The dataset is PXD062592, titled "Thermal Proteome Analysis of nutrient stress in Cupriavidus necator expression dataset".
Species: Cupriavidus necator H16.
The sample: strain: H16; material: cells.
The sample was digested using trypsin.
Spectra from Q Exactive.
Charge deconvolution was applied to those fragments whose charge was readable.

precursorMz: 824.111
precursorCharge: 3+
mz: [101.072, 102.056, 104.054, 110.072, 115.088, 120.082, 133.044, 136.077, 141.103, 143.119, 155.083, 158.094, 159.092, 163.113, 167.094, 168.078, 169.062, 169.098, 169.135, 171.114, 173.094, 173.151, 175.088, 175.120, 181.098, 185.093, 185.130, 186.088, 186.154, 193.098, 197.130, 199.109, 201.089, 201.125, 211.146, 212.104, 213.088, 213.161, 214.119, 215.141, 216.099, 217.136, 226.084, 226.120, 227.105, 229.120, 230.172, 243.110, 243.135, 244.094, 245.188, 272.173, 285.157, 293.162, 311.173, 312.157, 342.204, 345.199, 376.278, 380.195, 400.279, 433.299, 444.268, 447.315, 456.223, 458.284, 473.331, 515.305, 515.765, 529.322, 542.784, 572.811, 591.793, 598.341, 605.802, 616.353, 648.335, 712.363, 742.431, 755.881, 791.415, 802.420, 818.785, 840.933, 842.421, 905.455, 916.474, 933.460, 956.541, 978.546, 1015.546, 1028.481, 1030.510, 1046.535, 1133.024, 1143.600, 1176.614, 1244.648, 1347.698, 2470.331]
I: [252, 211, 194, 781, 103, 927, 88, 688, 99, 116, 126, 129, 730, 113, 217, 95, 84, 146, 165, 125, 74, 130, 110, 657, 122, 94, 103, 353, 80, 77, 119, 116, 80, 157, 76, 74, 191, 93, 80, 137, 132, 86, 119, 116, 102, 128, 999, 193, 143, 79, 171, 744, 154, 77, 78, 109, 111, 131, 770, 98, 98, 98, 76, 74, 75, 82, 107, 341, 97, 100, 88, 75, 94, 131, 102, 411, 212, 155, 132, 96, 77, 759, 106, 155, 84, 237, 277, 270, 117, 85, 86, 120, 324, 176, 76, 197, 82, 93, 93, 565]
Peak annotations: 245.19 [y2 +LL], 345.20 [b1 +[+229.1629]-D], 444.27 [b2 +V], 515.31 [b3 +A], 616.35 [b4 +T], 802.42 [b5 +W], 916.47 [b6 +N], 1030.51 [b7 +N], 1143.60 [b8 +L], 1244.65 [b9 +T], 598.34 [b4-H2O], 2470.33 [p], 101.07 [imm Q], 102.06 [imm E], 159.09 [imm W], 230.17 [cleaved tag]
Putative IDs:
  [+229.1629]-DVATWNNLTNVNQIEVGQLL, 0.99
Elemental formula: C106[13C]4H177N28[15N]O35 | Cleavages seen: 10 of 19 | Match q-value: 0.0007 | Observed mass: 2469.311 Da